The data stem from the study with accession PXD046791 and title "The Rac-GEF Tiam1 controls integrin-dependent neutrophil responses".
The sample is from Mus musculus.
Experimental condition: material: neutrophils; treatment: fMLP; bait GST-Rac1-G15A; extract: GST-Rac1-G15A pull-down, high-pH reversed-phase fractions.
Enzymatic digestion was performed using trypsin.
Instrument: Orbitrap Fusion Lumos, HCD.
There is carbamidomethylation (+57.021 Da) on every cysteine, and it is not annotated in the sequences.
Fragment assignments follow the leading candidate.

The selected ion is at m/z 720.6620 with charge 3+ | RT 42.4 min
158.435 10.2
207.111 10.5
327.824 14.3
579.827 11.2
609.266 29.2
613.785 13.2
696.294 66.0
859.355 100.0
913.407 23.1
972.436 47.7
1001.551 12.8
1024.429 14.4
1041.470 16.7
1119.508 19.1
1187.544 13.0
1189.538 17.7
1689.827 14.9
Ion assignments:
mz,ion
609.266,y6
696.294,y7
859.355,y8
972.436,y9
1119.508,y10
913.407,b9
1041.470,b10
1024.429,b10-NH3
207.111,a2
ID: FSPAHSTGQQFIYSGCSTGK (0.90)
Mods: only the fixed ones
Formula: C94H138N26O31S
Mass error: -4.6 ppm
Bonds covered: 6 of 19
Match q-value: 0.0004
Source protein: DDB1- and CUL4-associated factor 11 (Dcaf11, Q91VU6)
Protein's organism: Mus musculus
Order taken from the database: F1-Q9, G15-K20